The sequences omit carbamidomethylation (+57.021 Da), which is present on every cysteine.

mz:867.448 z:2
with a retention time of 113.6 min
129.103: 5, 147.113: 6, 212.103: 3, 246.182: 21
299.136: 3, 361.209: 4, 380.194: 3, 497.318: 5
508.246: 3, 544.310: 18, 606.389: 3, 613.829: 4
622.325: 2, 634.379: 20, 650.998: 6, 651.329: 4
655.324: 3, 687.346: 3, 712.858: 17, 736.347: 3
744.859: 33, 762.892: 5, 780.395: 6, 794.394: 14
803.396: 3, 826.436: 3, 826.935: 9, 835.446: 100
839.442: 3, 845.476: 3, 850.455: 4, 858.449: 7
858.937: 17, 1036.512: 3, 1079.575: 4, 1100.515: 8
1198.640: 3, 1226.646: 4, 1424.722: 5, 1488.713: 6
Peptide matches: {"RLVQHPNSYFMDVK": 0.85}
PTMs: none | Monoisotopic mass: 1732.8719 Da | Share of listed intensity explained: 46% | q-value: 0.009 | Protein match: Small ribosomal subunit protein eS27 (rps-27, Q9TXP0) | Protein positions: 23-36 | Protein's organism: Caenorhabditis elegans | Measured neutral mass: 1732.881 Da
Fragment assignments:
y1-H2O	129.103
y1	147.113
internal-PN	212.103
y2	246.182
internal-PNS	299.136
y3	361.209
b4	497.318
a5	606.389
b5	634.379
b11^2	687.346
b12-NH3^2	736.347
b12^2	744.859
y13-H2O^2	780.395
b13^2	794.394
b7	845.476
precursor-H2O^2	858.449
precursor-NH3^2	858.937
y9	1100.515
b12	1488.713

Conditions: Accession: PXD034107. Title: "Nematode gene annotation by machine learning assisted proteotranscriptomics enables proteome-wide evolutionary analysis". The sample material stems from Caenorhabditis elegans. The peptides result from digestion with trypsin. Recorded with HCD fragmentation (instrument: Q Exactive).